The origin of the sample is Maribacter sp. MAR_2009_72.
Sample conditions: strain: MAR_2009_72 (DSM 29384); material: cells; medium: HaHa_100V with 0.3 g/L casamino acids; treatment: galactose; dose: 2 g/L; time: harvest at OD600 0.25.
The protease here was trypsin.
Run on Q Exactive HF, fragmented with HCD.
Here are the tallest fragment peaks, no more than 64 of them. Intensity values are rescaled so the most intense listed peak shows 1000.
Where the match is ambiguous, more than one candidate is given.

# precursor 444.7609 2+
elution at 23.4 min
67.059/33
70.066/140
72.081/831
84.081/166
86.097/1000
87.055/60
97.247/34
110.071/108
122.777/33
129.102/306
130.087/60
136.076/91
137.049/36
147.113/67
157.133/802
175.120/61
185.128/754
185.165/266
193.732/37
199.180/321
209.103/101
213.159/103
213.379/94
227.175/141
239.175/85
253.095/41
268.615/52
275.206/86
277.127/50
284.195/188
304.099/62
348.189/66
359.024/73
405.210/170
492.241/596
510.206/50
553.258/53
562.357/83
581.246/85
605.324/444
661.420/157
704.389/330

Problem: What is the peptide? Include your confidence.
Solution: {"ALVISGGGSK": 0.99}

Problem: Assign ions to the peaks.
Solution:
* 72.081 = imm(V)
* 84.081 = imm(K-17)
* 86.097 = imm(L/I)
* 129.102 = y1-18
* 130.087 = y1-17
* 147.113 = y1
* 157.133 = a2
* 185.128 = b2
* 185.165 = internal-LV-28
* 213.159 = internal-LV
* 284.195 = b3
* 348.189 = y4
* 405.210 = y5
* 492.241 = y6
* 605.324 = y7
* 704.389 = y8

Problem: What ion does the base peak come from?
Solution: For m/z 86.097, the assignment is imm(L/I): the immonium ion of leucine or isoleucine.

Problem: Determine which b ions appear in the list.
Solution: b2 and b3.